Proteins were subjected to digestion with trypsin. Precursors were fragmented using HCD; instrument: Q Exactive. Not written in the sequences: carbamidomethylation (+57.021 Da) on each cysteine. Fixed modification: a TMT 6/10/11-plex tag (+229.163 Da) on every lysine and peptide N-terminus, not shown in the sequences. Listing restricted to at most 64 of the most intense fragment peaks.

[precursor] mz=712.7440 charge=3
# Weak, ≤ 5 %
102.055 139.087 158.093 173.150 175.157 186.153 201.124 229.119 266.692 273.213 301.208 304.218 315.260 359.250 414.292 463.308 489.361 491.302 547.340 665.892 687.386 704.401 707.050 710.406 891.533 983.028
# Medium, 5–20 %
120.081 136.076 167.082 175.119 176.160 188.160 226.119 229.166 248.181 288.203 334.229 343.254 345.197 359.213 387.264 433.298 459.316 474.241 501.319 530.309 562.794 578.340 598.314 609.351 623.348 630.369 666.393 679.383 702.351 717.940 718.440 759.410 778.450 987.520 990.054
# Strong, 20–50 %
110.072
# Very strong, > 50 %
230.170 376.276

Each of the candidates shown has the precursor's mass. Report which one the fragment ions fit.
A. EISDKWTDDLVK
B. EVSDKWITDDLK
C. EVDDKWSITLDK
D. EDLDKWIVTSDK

D, sequence EDLDKWIVTSDK. Matching the b and y ions to the spectrum gives 3 for A, 3 for B, 3 for C and 12 for D.

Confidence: 99%
Assigned peaks: 102.055 imm(E), 230.170 whole tag, 359.213 b1, 359.250 y1-NH3, 376.276 y1, 474.241 b2, 491.302 y2, 530.309 b5^2, 578.340 y3, 623.348 b6^2, 679.383 y4, 702.351 b4, 717.940 y8^2, 718.440 y8^2 iso1, 778.450 y5, 891.533 y6